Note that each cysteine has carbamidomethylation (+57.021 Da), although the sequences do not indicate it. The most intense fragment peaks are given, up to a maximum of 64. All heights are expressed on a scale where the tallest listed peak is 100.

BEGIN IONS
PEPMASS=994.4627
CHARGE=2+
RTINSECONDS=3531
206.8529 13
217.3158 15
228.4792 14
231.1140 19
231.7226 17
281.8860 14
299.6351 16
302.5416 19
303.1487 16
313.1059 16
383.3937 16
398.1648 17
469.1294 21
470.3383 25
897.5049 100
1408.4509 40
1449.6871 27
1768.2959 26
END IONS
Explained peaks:
897.5049 → y8
1449.6871 → y13
470.3383 → y4
Potential peptides: {"EFDFSSCAFPSENPLLK": "60%", "something else": "40%"}
Neutral mass: 1986.911 Da

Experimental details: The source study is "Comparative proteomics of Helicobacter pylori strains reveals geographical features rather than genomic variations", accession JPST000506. Recorded for this sample: organism: Helicobacter pylori. Protease used: trypsin.